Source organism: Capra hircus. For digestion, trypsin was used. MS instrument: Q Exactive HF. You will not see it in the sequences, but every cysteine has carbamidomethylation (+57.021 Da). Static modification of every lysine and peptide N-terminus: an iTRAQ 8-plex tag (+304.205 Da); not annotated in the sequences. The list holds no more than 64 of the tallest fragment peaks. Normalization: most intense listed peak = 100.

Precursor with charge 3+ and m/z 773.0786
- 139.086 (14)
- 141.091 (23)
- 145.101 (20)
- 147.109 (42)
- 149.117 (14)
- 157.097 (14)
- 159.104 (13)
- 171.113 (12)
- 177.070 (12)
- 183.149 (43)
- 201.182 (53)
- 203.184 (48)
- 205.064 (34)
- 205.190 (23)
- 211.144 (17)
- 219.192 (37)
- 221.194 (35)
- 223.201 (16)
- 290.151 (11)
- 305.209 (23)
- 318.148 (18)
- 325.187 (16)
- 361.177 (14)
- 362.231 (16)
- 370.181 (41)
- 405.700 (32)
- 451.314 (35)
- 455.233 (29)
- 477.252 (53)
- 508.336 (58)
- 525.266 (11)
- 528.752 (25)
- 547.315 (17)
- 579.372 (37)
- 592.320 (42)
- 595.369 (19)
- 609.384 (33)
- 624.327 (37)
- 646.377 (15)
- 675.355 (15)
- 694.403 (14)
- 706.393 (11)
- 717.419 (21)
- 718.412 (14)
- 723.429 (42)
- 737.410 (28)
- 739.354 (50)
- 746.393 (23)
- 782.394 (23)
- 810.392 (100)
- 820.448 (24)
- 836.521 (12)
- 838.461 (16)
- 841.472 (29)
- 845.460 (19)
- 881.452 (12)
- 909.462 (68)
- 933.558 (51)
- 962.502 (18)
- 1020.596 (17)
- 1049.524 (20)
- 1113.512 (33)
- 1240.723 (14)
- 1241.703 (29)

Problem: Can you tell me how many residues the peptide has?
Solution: 17 amino acid residues.

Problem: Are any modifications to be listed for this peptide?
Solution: Yes. What should be reported: oxidation on M4 and oxidation on M7.

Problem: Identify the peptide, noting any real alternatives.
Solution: TADM(+15.99)AVM(+15.99)GLASPLNTGK, confident

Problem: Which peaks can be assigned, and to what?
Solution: 305.209 (intact tag); 318.148 (internal M(+15.99)AV); 325.187 (internal PLN); 451.314 (y1); 508.336 (y2); 592.320 (b3); 609.384 (y3); 675.355 (b4-64); 706.393 (y4-17); 723.429 (y4); 739.354 (b4); 746.393 (b5-64); 782.394 (a5); 810.392 (b5); 836.521 (y5); 845.460 (b6-64); 909.462 (b6); 933.558 (y6); 1020.596 (y7); 1049.524 (b8-64); 1113.512 (b8)
Probable second peptide in the scan: GDFITIGSK [z=2] - 595.369 (y3); 624.327 (b3); 737.410 (b4); 838.461 (b5)